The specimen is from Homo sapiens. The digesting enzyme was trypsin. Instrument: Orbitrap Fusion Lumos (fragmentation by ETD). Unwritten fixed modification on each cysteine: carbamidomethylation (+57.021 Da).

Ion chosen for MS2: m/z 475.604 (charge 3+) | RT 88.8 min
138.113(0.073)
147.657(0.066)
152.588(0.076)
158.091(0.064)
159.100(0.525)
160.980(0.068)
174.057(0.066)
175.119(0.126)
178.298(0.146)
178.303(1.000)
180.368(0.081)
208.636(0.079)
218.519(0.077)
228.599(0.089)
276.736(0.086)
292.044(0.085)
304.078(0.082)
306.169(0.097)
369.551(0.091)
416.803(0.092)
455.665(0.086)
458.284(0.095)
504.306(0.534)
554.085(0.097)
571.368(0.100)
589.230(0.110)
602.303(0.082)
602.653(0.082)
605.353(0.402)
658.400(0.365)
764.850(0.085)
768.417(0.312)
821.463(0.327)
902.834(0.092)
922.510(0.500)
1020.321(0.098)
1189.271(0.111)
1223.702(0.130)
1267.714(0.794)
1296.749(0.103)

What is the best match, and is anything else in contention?
NGRIISYTVVFR
P(correct): 99%

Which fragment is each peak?
1267.714	c11
504.306	z4
159.100	z1
922.510	c8
605.353	z5
658.400	c6
821.463	c7
768.417	z6
175.119	y1
571.368	c5
306.169	z2
458.284	c4

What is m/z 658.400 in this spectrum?
The peak at m/z 658.400 is c6: the first 6 residues (NGRIIS), charge 1+.